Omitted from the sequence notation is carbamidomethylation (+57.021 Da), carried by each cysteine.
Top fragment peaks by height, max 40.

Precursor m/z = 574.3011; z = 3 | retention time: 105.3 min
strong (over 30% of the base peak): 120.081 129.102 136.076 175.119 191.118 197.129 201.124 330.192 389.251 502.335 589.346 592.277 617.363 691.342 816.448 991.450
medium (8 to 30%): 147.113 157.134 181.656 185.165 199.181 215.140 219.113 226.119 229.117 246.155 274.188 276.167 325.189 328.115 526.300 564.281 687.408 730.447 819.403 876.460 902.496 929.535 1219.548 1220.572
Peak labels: 175.119: y1 +R, 276.167: y2 +T, 389.251: y3 +I, 502.335: y4 +L, 617.363: y5 +D, 730.447: y6 +I, 902.496: y8 +GD, 592.277: b5, 691.342: b6 +V, 819.403: b7 +Q, 991.450: b9 +GD, 197.129: a2, 564.281: a5, 201.124: internal-DI-CO, 215.140: internal-LT, 229.117: internal-DI
Best candidate: (pyro)-QLTEHVQGDIDLITR [very high, 99%]
Modified residues: cyclisation to pyroglutamate on the N-terminus | Formula: C74H121N21O26 | Monoisotopic mass: 1719.8792 Da | Intensity explained: 49% | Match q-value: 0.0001 | Organism: Mycobacterium tuberculosis | Order taken from the database: Q1-H5, G8-D9

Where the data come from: Material from Mycobacterium tuberculosis H37Rv was analysed. Digestion enzyme: trypsin. MS used: Orbitrap Eclipse.